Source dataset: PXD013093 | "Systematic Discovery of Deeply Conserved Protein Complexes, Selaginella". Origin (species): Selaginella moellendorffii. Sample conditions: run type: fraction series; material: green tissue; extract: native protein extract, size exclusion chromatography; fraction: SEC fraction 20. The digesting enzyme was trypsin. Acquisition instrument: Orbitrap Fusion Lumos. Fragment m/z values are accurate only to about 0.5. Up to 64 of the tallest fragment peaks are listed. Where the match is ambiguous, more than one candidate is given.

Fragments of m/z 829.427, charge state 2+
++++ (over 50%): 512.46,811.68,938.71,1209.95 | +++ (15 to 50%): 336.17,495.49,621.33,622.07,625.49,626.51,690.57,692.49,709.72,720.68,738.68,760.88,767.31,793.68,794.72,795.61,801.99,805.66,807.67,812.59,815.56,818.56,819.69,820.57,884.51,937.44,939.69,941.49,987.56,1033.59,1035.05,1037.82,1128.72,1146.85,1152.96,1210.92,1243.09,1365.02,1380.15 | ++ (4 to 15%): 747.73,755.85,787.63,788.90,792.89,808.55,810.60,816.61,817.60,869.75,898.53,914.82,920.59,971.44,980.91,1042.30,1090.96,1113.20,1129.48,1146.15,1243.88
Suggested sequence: DYGLGDVISLLW(+31.99)FK (90%)
Mods: dioxidation on W12
Calculated monoisotopic mass: 1656.8399 Da
Share of listed intensity explained: 53%
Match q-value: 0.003
Order not fixed by the main ion series: D1-Y2, I8-S9, F13-K14
Matched peaks: y(3) (512.46); y(4) (625.49); y(5) (738.68); y(7) (938.71); y(8) (1037.82); y(9) (1152.96); y(10) (1209.95); y(12) (1380.15); y(12)^2+ (690.57); b(3) (336.17); b(6) (621.33); b(9) (920.59); b(10) (1033.59); b(11) (1146.85); b(12) (1365.02); y(3)-NH3 (495.49); y(6)-H2O (807.67); b(8)-H2O (815.56); b(11)-H2O (1128.72); y(5)-H2O or b(7) (720.68); p-H2O^2+ (820.57); y(4) M+1 (626.51); y(6)-H2O M+1 (808.55); y(7) M+1 (939.69); y(10) M+1 (1210.92)